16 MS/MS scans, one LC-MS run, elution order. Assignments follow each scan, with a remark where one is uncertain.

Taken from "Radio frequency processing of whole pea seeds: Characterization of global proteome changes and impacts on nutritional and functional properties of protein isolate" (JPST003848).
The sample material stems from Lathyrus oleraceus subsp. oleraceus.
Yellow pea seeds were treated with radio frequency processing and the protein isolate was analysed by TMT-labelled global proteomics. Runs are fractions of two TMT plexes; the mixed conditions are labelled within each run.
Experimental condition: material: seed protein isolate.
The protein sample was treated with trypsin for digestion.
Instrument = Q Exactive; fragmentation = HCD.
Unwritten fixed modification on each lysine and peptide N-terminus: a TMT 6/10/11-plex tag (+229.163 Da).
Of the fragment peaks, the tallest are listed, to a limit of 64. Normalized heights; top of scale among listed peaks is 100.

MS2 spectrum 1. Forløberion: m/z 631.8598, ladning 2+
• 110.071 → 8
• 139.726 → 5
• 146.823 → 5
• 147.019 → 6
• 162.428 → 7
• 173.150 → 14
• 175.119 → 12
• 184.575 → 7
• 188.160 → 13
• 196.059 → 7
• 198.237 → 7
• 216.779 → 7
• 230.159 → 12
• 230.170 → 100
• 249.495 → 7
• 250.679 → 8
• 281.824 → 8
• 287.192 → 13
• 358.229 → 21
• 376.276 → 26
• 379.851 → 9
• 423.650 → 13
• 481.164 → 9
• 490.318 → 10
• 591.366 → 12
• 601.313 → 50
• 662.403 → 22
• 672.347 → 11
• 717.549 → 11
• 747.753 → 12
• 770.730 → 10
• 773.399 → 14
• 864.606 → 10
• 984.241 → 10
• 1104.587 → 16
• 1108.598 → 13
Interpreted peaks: nothing assigned
Suggested sequence: no peptide assigned

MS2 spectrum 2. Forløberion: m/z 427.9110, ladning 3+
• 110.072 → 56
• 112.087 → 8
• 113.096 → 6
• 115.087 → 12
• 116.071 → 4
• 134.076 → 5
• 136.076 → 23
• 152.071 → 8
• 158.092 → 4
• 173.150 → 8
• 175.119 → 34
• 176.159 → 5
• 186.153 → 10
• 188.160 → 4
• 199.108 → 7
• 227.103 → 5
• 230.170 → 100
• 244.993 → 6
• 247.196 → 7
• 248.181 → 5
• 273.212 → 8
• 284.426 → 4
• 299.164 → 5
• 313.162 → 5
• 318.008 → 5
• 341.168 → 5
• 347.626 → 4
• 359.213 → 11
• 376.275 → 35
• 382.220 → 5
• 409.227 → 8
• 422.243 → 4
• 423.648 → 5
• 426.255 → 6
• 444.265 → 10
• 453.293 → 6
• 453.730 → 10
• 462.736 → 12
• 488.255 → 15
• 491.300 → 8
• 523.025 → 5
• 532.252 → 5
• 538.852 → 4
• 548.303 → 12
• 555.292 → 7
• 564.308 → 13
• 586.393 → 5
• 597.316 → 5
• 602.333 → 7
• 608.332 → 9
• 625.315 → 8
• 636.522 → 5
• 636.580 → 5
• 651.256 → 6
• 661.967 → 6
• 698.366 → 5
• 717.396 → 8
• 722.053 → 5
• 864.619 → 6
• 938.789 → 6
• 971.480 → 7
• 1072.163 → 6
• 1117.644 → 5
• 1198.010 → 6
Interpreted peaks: nothing assigned
Suggested sequence: not identified

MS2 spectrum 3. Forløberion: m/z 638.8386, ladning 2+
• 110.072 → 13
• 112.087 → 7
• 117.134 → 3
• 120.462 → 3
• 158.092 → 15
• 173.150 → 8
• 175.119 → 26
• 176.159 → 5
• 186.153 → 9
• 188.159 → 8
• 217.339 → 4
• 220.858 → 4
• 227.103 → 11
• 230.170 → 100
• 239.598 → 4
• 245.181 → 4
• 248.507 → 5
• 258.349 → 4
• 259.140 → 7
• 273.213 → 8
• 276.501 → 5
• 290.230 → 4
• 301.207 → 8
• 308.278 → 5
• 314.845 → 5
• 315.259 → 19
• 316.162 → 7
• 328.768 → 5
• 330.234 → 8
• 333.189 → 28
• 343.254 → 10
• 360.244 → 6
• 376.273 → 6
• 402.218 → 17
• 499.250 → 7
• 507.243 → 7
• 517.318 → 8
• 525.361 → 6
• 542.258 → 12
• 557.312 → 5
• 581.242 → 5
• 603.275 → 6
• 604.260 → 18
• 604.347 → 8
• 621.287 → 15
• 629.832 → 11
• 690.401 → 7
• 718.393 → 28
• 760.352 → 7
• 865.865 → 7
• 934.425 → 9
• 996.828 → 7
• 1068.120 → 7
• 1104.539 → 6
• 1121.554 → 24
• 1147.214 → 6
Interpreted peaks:
175.119 → y1+
333.189 → y3+
760.352 → y7+
934.425 → y9+
343.254 → b1+
517.318 → b3+
604.347 → b4+
718.393 → b5+
158.092 → y1-NH3+
259.140 → y2-NH3+
316.162 → y3-NH3+
542.258 → y5-NH3+
315.259 → a1+
690.401 → a5+
629.832 → p-H2O++
112.087 → Imm-R-NH3
230.170 → whole tag
Suggested sequence: ISSSNPEGTR - leaning

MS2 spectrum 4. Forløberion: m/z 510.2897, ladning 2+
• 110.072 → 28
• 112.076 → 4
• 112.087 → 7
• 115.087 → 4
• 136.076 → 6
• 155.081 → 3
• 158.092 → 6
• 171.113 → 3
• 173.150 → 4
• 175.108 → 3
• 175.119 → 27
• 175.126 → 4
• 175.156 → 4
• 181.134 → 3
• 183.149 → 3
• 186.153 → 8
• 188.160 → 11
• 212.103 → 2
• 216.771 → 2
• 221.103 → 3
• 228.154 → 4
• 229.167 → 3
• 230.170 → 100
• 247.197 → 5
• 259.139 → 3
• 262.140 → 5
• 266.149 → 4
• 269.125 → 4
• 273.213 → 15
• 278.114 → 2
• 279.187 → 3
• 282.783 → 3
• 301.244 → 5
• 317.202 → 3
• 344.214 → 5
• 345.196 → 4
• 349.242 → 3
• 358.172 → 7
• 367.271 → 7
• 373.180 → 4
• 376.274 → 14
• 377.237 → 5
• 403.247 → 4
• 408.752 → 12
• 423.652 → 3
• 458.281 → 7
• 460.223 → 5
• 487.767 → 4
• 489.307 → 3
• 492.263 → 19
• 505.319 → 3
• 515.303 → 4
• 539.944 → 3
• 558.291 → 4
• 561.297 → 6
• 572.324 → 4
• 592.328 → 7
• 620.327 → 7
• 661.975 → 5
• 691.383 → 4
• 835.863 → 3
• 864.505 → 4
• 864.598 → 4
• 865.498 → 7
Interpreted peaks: nothing assigned
Suggested sequence: no confident match

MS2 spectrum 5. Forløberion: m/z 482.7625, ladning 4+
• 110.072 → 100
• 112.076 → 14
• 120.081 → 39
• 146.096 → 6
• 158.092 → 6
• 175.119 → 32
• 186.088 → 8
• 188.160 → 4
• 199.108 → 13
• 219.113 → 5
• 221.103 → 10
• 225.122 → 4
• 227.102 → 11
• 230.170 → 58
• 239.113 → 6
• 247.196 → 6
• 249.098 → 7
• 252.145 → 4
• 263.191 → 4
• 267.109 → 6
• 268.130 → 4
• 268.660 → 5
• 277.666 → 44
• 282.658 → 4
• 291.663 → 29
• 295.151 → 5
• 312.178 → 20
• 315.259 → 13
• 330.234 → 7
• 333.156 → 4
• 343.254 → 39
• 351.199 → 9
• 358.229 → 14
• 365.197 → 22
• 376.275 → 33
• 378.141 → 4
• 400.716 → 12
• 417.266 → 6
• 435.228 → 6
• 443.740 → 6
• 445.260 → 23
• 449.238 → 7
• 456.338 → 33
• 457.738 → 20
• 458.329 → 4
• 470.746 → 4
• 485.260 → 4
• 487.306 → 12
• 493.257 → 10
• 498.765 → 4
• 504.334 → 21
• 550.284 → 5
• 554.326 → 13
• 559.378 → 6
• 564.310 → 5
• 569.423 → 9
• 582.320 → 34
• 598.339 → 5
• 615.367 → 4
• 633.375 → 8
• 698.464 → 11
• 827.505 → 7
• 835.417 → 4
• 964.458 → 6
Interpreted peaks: nothing assigned
Suggested sequence: no reliable match

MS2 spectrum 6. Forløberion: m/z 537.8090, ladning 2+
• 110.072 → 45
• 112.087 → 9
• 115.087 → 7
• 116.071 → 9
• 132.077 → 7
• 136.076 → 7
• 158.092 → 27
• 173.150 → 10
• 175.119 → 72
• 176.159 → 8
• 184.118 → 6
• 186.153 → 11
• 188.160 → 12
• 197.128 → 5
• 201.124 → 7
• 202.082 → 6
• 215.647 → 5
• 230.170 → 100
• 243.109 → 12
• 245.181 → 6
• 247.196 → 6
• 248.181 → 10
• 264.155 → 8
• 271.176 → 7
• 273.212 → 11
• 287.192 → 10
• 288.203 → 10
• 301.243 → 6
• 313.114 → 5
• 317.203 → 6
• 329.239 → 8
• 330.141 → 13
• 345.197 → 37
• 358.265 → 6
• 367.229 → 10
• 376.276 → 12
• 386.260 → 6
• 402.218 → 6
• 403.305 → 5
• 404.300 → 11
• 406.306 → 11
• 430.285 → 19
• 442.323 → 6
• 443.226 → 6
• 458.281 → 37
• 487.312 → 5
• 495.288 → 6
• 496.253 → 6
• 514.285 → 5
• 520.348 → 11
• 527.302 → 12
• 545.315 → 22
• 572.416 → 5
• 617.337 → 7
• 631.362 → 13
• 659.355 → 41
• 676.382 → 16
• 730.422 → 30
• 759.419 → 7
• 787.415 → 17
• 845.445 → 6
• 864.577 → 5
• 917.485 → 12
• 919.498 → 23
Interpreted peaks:
175.119 → y1+
288.203 → y2+
617.337 → y5+
730.422 → y6+
345.197 → b1+
458.281 → b2+
545.315 → b3+
659.355 → b4+
787.415 → b5+
158.092 → y1-NH3+
271.176 → y2-NH3+
527.302 → b3-H2O+
317.203 → a1+
430.285 → a2+
631.362 → a4+
759.419 → a5+
330.141 → internal SNQ
443.226 → internal ISNQ
112.087 → Imm-R-NH3
230.170 → whole tag
Suggested sequence: DISNQIR - leaning

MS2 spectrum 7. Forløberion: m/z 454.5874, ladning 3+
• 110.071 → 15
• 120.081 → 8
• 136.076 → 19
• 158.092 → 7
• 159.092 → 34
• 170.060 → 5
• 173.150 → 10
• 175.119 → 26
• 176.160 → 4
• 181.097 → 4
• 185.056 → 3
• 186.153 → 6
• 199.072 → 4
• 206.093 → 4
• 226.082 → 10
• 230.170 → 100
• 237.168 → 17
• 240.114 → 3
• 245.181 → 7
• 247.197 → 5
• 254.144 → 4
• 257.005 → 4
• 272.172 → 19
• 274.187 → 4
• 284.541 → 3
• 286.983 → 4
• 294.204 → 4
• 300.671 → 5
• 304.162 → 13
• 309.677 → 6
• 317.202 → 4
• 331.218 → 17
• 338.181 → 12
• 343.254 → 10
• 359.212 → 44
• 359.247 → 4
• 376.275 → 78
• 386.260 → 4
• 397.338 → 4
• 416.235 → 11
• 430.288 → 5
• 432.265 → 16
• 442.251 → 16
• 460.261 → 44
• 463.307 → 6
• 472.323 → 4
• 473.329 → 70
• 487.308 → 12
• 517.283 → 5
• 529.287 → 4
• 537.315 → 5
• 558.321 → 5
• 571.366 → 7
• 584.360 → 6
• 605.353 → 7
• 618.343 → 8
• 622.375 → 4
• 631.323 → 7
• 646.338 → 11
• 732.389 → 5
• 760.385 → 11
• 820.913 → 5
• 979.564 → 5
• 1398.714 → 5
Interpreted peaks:
376.275 → y1+
473.329 → y2+
237.168 → y2++
359.212 → b1+
460.261 → b2+
646.338 → b3+
760.385 → b4+
359.247 → y1-NH3+
584.360 → y3-H2O+
442.251 → b2-H2O+
331.218 → a1+
432.265 → a2+
618.343 → a3+
732.389 → a4+
159.092 → Imm-W
230.170 → whole tag
Suggested sequence: ETWNEPK - fairly confident
Calculated monoisotopic mass: 1360.7393 Da
Mass error: +0.8 ppm
Species: Pisum sativum

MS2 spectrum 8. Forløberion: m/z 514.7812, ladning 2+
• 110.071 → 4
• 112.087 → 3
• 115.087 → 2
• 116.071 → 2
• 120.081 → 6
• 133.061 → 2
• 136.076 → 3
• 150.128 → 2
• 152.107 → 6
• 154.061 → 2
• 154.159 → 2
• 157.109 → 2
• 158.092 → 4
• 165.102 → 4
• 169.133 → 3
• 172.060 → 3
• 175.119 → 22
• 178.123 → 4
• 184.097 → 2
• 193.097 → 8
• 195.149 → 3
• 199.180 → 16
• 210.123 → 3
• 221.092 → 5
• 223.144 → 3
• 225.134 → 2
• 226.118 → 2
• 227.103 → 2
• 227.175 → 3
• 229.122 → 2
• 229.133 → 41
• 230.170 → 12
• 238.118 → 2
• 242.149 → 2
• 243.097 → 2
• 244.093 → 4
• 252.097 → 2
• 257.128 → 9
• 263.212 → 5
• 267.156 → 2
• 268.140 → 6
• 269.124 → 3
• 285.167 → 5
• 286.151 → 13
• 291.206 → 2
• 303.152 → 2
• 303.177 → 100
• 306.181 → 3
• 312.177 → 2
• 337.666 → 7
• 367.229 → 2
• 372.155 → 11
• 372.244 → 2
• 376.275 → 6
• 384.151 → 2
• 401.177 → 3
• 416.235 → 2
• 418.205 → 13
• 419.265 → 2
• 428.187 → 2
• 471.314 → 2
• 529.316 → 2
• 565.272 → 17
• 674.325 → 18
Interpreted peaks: nothing assigned
Suggested sequence: none found

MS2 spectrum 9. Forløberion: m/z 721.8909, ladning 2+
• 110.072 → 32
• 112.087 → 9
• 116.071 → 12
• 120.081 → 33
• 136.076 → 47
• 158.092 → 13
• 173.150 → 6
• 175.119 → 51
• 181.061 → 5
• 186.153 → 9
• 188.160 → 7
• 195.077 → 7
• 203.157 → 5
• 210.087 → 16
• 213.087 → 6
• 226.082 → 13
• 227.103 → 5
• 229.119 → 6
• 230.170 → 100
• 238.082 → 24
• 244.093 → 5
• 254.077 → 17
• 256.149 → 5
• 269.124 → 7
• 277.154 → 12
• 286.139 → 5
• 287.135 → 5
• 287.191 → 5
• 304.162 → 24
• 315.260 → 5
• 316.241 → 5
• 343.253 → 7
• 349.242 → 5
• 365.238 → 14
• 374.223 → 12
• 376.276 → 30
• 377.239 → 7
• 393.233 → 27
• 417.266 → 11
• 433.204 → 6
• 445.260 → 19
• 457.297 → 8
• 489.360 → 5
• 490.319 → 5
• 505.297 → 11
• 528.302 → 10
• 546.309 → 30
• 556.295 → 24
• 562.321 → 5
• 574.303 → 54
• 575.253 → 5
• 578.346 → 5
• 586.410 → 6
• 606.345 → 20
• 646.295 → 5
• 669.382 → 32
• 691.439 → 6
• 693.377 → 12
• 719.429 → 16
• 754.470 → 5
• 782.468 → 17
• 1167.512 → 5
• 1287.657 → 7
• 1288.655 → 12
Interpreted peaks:
175.119 → y1+
304.162 → y2+
433.204 → y3+
393.233 → b1+
556.295 → b2+
669.382 → b3+
782.468 → b4+
158.092 → y1-NH3+
287.135 → y2-NH3+
365.238 → a1+
528.302 → a2+
754.470 → a4+
112.087 → Imm-R-NH3
136.076 → Imm-Y
230.170 → whole tag
Suggested sequence: YYLIVEEER - fairly confident
Calculated monoisotopic mass: 1441.7656 Da
Mass error: +1.2 ppm
Species: Pisum sativum

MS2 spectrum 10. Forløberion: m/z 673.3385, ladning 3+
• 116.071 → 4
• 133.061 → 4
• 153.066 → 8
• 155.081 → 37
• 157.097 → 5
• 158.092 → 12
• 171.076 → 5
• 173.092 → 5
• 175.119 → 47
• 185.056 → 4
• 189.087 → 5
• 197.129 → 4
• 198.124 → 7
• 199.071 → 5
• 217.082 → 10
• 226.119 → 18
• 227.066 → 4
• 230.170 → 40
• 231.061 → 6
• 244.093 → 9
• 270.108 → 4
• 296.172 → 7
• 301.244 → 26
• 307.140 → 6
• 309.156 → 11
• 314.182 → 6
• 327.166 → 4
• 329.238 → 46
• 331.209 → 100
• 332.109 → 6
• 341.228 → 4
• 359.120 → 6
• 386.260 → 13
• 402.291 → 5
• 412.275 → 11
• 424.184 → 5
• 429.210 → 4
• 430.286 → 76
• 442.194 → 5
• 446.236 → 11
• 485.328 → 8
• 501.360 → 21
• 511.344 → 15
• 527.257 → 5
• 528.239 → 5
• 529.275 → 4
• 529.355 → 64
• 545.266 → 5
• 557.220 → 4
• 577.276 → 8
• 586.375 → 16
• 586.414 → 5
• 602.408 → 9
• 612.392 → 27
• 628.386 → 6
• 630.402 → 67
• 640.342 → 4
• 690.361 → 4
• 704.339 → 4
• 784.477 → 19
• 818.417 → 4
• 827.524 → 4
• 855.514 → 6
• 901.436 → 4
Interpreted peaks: nothing assigned
Suggested sequence: not identified

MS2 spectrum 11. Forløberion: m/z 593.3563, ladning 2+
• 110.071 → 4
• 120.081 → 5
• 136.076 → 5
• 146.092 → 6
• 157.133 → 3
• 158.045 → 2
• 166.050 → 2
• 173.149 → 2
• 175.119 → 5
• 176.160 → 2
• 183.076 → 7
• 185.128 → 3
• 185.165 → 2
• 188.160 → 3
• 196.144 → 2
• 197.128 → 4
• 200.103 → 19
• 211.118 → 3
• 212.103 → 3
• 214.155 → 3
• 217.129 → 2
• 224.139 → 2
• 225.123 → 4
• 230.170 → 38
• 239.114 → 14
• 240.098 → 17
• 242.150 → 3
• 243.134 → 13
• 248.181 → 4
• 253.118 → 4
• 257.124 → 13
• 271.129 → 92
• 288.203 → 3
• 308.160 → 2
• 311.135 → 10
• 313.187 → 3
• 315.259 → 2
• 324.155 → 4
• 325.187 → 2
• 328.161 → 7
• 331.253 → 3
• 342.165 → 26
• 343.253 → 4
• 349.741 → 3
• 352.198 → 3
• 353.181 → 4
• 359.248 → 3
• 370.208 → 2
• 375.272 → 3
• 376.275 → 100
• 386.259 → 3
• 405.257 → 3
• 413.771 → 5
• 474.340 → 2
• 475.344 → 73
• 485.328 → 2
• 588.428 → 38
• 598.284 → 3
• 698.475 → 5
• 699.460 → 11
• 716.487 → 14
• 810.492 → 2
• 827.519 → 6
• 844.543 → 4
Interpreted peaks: nothing assigned
Suggested sequence: no peptide assigned

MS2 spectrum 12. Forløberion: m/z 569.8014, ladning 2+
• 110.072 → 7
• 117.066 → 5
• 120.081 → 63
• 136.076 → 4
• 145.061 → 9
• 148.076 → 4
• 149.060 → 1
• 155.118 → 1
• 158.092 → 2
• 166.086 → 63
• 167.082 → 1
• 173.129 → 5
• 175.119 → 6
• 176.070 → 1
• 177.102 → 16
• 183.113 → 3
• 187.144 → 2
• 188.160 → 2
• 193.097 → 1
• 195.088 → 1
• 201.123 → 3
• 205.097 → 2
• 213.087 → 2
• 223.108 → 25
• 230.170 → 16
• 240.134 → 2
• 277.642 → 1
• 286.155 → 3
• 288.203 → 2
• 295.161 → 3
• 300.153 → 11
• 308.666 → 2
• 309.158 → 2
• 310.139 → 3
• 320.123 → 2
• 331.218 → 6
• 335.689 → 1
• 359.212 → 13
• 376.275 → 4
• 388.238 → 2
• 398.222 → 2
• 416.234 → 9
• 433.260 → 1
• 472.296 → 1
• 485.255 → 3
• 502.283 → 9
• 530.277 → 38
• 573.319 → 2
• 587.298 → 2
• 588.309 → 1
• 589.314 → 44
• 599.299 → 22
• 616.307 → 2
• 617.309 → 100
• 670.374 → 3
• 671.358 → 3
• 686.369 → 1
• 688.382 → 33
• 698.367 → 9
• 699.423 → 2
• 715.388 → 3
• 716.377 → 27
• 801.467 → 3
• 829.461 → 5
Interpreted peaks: nothing assigned
Suggested sequence: no peptide assigned

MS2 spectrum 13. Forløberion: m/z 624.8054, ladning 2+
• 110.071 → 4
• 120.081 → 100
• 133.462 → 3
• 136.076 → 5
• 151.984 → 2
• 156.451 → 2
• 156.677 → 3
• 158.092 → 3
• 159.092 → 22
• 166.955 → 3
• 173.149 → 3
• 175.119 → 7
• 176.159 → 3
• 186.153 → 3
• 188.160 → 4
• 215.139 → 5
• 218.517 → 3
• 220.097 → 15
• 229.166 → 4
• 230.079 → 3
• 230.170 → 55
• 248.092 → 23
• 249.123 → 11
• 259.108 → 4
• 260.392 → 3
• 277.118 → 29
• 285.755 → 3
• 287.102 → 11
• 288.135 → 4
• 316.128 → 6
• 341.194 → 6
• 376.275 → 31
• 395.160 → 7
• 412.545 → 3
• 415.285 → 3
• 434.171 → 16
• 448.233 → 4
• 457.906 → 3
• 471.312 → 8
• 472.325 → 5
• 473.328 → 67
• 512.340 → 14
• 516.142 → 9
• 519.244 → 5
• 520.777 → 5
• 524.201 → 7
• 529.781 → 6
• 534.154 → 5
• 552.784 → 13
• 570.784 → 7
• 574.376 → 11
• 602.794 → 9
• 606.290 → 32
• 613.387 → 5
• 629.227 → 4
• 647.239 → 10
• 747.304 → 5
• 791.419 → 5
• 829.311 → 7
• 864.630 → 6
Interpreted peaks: nothing assigned
Suggested sequence: no peptide assigned

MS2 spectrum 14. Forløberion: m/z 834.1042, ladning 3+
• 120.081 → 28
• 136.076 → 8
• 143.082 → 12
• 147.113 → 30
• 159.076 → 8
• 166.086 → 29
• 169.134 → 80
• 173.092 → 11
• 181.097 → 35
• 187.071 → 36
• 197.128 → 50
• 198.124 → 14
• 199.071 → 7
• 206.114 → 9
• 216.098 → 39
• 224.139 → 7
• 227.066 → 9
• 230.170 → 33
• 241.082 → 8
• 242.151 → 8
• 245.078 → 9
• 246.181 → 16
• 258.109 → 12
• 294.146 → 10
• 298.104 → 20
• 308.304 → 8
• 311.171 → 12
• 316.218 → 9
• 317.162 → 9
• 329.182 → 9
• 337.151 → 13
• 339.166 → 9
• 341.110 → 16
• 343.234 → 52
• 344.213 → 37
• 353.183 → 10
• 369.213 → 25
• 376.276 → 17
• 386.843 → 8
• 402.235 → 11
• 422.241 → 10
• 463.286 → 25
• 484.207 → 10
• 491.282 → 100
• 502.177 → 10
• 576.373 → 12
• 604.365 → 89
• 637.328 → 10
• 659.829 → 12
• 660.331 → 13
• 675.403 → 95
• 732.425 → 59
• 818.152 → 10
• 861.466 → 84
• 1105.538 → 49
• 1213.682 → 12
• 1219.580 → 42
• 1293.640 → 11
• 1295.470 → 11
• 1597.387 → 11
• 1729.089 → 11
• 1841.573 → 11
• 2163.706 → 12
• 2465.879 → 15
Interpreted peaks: nothing assigned
Suggested sequence: none found

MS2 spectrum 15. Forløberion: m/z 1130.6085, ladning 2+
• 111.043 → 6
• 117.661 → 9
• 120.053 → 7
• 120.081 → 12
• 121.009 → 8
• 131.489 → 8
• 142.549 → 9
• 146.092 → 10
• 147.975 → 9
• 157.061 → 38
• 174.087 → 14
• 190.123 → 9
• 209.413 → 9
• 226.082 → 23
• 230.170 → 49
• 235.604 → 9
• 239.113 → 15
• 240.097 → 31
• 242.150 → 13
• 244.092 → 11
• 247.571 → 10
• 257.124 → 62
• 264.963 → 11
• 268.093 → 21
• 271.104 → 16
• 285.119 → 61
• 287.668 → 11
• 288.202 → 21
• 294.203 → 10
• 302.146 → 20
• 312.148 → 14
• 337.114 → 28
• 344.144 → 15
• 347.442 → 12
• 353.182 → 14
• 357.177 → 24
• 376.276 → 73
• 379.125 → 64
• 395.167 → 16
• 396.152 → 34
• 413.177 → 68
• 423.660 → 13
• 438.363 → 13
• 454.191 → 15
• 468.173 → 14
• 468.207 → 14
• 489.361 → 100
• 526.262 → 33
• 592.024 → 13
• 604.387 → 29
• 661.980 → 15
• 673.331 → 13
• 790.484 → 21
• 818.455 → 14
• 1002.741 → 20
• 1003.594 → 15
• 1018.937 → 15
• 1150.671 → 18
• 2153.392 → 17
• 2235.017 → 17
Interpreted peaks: nothing assigned
Suggested sequence: no reliable match

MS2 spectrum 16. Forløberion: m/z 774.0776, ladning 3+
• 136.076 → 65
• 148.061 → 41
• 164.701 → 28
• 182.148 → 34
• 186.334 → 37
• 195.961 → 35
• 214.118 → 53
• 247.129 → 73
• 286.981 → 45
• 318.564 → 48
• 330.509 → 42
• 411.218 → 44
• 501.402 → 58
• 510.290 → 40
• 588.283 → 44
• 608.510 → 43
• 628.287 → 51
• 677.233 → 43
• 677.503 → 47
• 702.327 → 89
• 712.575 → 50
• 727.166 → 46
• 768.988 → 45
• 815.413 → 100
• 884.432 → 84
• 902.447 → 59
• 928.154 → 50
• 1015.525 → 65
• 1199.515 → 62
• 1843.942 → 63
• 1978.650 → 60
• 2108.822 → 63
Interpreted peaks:
148.061 → y1+
247.129 → y2+
588.283 → b3+
702.327 → b4+
815.413 → b5+
902.447 → b6+
1015.525 → b7+
884.432 → b6-H2O+
136.076 → Imm-Y
Suggested sequence: EDNNLSLIEYELVNVVVE - fairly confident
Calculated monoisotopic mass: 2319.2049 Da
Mass error: +2.6 ppm
Species: Pisum sativum